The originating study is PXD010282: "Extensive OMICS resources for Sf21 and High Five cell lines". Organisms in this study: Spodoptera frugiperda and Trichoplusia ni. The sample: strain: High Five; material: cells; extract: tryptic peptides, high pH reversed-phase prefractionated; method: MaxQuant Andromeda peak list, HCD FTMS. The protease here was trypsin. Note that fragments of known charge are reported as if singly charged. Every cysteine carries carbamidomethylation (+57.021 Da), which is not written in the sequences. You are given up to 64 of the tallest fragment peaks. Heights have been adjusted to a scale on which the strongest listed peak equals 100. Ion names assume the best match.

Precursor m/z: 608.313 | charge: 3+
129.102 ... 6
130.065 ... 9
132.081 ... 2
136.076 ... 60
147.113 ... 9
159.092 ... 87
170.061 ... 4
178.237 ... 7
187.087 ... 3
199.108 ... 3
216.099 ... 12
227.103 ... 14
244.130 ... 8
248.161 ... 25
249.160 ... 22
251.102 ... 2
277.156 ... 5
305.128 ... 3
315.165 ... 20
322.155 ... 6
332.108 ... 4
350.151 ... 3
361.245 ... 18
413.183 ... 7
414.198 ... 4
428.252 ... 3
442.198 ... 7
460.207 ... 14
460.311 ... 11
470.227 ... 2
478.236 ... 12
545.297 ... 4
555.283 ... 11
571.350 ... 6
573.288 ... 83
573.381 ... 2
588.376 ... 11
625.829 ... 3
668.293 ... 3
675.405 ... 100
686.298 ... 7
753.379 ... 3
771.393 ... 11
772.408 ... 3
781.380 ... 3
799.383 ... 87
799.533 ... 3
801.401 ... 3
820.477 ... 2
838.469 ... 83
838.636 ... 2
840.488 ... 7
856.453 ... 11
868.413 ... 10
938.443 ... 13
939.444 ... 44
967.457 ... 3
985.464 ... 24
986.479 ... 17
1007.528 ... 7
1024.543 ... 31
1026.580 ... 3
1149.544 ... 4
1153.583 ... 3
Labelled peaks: 147.11 -> y1 +K, 248.16 -> y2 +T, 361.25 -> y3 +I, 460.31 -> y4 +V, 588.38 -> y5 +Q, 675.41 -> y6 +S, 838.47 -> y7 +Y, 1024.54 -> y8 +W, 1153.58 -> y9 +E, 625.83 -> y10++ +P, 244.13 -> b2 +KD, 460.21 -> b4 +TD, 573.29 -> b5 +L, 799.38 -> b7 +PE, 985.46 -> b8 +W, 129.10 -> y1-H2O, 571.35 -> y5-NH3, 1007.53 -> y8-NH3, 227.10 -> b2-NH3, 442.20 -> b4-H2O, 555.28 -> b5-H2O, 781.38 -> b7-H2O, 967.46 -> b8-H2O, 545.30 -> a5, 771.39 -> a7, 216.10 -> SQ internal, 251.10 -> YS internal, 315.17 -> SQV internal, 322.16 -> WY-CO internal, 332.11 -> DTD internal, 350.15 -> WY internal, 413.18 -> PEW internal, 428.25 -> SQVI internal, 136.08 -> Y immonium, 159.09 -> W immonium
Proposed peptides:
1. KDTDLPEWYSQVITK | high, 99%
Elemental formula: C83H127N19O27
Backbone bonds with an ion: 12 of 14
Neutral mass: 1821.917 Da